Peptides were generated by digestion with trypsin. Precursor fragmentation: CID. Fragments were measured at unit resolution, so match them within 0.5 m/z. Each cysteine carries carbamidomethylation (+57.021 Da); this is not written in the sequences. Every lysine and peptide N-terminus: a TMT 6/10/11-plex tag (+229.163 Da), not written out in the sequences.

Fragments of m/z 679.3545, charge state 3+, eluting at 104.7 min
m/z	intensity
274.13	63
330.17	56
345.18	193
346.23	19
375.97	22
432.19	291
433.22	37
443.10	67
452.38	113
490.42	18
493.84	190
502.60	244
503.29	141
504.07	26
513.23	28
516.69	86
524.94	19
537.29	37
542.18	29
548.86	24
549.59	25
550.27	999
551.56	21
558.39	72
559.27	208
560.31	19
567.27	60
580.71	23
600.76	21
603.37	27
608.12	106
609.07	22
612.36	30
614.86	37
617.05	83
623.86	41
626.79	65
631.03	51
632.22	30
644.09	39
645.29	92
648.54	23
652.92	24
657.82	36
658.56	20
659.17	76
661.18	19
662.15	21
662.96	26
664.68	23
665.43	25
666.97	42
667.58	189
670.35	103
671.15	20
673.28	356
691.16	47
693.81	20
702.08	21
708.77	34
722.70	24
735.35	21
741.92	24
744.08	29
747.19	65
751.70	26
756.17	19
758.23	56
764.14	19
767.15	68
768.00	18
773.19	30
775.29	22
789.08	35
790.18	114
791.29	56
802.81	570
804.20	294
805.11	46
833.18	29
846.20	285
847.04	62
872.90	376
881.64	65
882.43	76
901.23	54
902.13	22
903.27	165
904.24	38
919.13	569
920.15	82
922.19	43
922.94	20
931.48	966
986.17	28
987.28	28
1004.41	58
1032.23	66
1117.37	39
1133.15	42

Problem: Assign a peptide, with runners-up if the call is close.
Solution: ENFAVLTIDGDEASAVR, probability 99%

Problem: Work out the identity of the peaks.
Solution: 274.13 = y2 | 345.18 = y3 | 432.19 = y4 | 433.22 = y4 M+1 | 452.38 = b6^2+ | 502.60 = b7^2+ | 503.29 = y5 | 516.69 = y10^2+ | 550.27 = b8-H2O^2+ | 559.27 = b8^2+ | 608.12 = b9-H2O^2+ or b9-NH3^2+ | 617.05 = b9^2+ | 645.29 = b10^2+ | 691.16 = b4 | 747.19 = y7 | 790.18 = b5 | 791.29 = b5 M+1 | 802.81 = b13^2+ | 804.20 = y8 | 805.11 = y8 M+1 | 846.20 = b14^2+ | 872.90 = b15-H2O^2+ | 903.27 = b6 | 904.24 = b6 M+1 | 919.13 = y9 | 920.15 = y9 M+1 | 931.48 = b16^2+ | 1004.41 = b7 | 1032.23 = y10 | 1117.37 = b8

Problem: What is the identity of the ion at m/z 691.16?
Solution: m/z 691.16 is identified as b4, representing the first 4 residues (ENFA), charge 1+.

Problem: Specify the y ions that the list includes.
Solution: y2, y3, y4, y5, y7, y8, y9 and y10.

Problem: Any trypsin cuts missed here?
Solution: No site was missed.

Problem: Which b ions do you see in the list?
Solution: b4, b5, b6, b7, b8, b9, b10, b13, b14 and b16.